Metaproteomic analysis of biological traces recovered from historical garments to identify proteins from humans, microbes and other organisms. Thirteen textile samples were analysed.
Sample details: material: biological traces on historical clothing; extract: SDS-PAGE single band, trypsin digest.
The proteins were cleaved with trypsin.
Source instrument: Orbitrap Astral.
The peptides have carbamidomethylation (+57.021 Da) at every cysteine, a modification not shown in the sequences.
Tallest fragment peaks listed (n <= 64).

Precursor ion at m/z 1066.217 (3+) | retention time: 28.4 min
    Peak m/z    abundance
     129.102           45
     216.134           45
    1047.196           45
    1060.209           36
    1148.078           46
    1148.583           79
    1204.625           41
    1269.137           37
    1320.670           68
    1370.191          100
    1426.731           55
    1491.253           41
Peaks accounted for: 216.134 is b2 | 1060.209 is precursor-H2O 3+ | 1148.078 is y19 2+ | 1148.583 is y19 2+ isotope | 1204.625 is y20 2+ | 1269.137 is y21 2+ | 1370.191 is y23 2+ | 1426.731 is y24 2+ | 1491.253 is y25 2+
First choice: SKELTTEIDNNIEQISSYKSEITELRR
Match probability: 0.60
Precursor neutral mass: 3195.629 Da